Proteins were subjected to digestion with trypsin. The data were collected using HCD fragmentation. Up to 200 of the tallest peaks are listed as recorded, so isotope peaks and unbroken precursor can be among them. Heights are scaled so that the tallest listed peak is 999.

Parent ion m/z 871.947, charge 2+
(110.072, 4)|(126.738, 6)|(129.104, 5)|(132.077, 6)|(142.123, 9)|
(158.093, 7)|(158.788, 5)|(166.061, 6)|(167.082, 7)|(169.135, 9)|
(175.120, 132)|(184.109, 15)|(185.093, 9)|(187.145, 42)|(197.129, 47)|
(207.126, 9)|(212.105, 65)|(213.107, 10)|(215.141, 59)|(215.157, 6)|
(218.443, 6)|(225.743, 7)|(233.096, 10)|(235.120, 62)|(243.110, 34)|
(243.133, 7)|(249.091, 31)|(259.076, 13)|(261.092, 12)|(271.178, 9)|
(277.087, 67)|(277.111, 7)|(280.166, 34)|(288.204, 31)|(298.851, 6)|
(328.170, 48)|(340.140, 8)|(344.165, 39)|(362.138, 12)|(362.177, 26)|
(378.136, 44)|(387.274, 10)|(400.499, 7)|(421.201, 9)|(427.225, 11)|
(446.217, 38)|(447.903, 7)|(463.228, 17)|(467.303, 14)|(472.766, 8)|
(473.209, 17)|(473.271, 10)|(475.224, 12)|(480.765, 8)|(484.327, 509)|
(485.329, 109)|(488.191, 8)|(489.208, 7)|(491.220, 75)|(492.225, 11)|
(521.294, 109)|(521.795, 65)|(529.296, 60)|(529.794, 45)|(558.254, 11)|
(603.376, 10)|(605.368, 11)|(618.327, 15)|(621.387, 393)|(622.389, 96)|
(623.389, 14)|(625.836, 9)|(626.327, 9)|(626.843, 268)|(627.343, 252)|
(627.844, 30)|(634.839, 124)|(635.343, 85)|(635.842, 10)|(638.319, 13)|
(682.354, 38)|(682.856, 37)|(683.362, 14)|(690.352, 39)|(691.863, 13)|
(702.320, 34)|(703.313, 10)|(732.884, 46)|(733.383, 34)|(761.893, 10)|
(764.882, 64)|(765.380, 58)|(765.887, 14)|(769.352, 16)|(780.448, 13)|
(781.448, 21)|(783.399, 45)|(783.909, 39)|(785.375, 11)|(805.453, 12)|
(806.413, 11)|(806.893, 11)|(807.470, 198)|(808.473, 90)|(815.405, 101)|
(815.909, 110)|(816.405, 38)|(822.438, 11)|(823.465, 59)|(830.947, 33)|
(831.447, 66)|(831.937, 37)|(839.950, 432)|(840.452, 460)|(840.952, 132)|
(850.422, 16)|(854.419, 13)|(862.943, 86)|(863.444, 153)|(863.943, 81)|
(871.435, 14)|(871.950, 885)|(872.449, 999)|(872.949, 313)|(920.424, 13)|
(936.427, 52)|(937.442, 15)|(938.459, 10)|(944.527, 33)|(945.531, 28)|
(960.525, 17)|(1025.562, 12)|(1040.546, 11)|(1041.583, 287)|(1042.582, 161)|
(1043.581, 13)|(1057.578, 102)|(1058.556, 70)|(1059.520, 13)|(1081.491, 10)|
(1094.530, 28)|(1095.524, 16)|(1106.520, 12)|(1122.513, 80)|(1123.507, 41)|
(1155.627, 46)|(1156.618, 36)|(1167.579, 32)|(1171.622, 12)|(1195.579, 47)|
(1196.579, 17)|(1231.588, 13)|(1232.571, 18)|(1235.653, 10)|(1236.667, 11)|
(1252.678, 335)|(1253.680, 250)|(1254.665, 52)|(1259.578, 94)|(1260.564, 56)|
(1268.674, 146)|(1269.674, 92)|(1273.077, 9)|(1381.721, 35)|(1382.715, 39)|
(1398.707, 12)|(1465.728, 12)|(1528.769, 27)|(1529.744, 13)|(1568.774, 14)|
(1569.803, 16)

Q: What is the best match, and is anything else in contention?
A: ITM(ox)EPNPHWHPVLR (confidence 99%)

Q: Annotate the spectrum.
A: 872.45 parent 2+ iso1, 871.95 parent 2+, 484.33 y4, 840.45 parent-CH4SO 2+ iso1, 839.95 parent-CH4SO 2+, 621.39 y5, 1252.68 y10, 872.95 parent 2+ iso2, 1041.58 y8, 626.84 y10 2+, 627.34 y10 2+ iso1, 1253.68 y10 iso1, 807.47 y6, 1042.58 y8 iso1, 863.44 parent-NH3 2+, 840.95 parent-CH4SO 2+ iso2, 175.12 y1, 815.91 y13 2+ iso1, 521.29 y8 2+, 485.33 y4 iso1, 815.41 y13 2+, 622.39 y5 iso1, 1259.58 b10, 808.47 y6 iso1, 862.94 parent-H2O 2+, 863.94 parent-NH3 2+ iso1, 1122.51 b9, 491.22 b4, 277.09 internal M(ox)E, 521.80 y8 2+ iso1, 212.11 internal PN, 764.88 y12 2+, 235.12 internal PH, 215.14 b2, 765.38 y12 2+ iso1, 936.43 b8, 1195.58 b10-CH4SO, 197.13 b2-H2O, 1155.63 y9, 732.88 y12-CH4SO 2+, 378.14 internal TM(ox)E, 187.15 a2, 1123.51 b9 iso1, 1382.72 y11 iso1, 344.17 b3-H2O, 682.35 y11-H2O 2+, 816.41 y13 2+ iso2, 446.22 internal PNPH, 682.86 y11-H2O 2+ iso1, 1381.72 y11, 733.38 y12-CH4SO 2+ iso1, 702.32 b6, 944.53 y7, 288.20 y2, 249.09 internal TM(ox), 627.84 y10 2+ iso2, 945.53 y7 iso1, 1528.77 y12, 362.18 b3, 1196.58 b10-CH4SO iso1, 473.21 b4-H2O, 463.23 a4, 618.33 y10-NH3 2+, 184.11 internal PN-CO, 1568.77 b13, 683.36 y11-H2O 2+ iso2, 765.89 y12 2+ iso2, 623.39 y5 iso2, 467.30 y4-NH3, 638.32 b6-CH4SO, 1043.58 y8 iso2, 259.08 internal M(ox)E-H2O, 492.23 b4 iso1, 1236.67 y10-NH3 iso1, 806.89 y13-NH3 2+, 387.27 y3, 1235.65 y10-NH3, 213.11 internal PN iso1, 421.20 internal PHW, 271.18 y2-NH3, 207.13 internal PH-CO, 472.77 y7 2+, 158.09 y1-NH3, 110.07 imm. H